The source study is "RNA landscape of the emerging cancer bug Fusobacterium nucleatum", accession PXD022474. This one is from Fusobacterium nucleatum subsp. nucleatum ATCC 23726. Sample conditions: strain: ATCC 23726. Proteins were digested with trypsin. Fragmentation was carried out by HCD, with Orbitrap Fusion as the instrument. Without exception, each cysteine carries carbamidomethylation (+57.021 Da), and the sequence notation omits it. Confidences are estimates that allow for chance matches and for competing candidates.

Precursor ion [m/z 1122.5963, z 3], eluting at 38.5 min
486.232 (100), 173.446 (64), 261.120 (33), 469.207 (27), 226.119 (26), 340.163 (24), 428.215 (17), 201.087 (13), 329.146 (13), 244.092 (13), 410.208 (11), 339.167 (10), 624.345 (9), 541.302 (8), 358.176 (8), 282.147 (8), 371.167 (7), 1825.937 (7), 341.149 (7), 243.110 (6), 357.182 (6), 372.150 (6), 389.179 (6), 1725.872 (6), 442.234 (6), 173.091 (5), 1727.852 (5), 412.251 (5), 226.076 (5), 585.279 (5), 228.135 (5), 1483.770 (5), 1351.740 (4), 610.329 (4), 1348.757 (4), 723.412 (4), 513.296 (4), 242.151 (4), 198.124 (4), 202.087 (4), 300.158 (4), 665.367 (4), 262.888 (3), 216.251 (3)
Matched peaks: 261.120 y2 +NQ, 389.179 y3 +Q, 486.232 y4 +P, 1725.872 y15, 201.087 b2 +EA, 300.158 b3 +V, 357.182 b4 +G, 428.215 b5 +A, 541.302 b6 +I, 243.110 y2-H2O, 244.092 y2-NH3, 371.167 y3-H2O, 372.150 y3-NH3, 469.207 y4-NH3, 282.147 b3-H2O, 339.167 b4-H2O, 410.208 b5-H2O, 624.345 b7-H2O, 723.412 b8-H2O, 173.091 a2, 198.124 PQ-CO internal, 226.119 PQ internal, 228.135 LN internal, 242.151 GAI internal, 340.163 PQN internal, 442.234 VNEV internal
Putative IDs:
1. EAVGAITVTTLNNIKDFVEGRPLVNEVPQNQ (confidence 90%)
Formula: C147H241N41O49
Monoisotopic mass: 3364.7627 Da
Precursor error: +1.3 ppm
Bonds covered: 9 of 30
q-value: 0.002
Protein match: 2-hydroxyacid dehydrogenase (FN0511, Q8RG11)
Residues: 305-335